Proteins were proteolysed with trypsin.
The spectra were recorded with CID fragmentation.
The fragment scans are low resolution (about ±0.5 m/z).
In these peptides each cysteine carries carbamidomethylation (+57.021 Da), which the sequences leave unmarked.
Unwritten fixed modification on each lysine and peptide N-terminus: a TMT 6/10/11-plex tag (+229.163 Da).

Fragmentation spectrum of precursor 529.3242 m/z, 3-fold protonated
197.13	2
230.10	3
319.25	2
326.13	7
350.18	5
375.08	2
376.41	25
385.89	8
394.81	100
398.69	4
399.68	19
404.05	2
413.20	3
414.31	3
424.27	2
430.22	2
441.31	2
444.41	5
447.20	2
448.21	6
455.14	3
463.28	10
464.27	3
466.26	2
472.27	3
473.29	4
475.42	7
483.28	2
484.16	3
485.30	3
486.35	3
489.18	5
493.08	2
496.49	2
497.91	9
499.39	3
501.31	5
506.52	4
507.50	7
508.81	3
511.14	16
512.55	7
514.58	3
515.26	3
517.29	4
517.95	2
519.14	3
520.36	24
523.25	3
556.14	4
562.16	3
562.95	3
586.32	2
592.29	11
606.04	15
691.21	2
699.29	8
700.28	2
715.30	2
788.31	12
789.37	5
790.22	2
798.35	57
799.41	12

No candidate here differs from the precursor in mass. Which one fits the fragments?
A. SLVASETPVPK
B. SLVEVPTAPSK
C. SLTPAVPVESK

C, that is, SLTPAVPVESK. Matched b and y ion counts: 4 for A, 3 for B and 10 for C.

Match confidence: confident, 99%
Matched peaks:
m/z 376.41: y1
m/z 463.28: y2
m/z 592.29: y3
m/z 788.31: y5
m/z 394.81: y5++
m/z 430.22: b2
m/z 699.29: b5
m/z 798.35: b6
m/z 399.68: b6++
m/z 497.91: b8++
m/z 606.04: b10++
m/z 385.89: y5-H2O++
m/z 464.27: y2 M+1
m/z 700.28: b5 M+1
m/z 789.37: y5 M+1
m/z 799.41: b6 M+1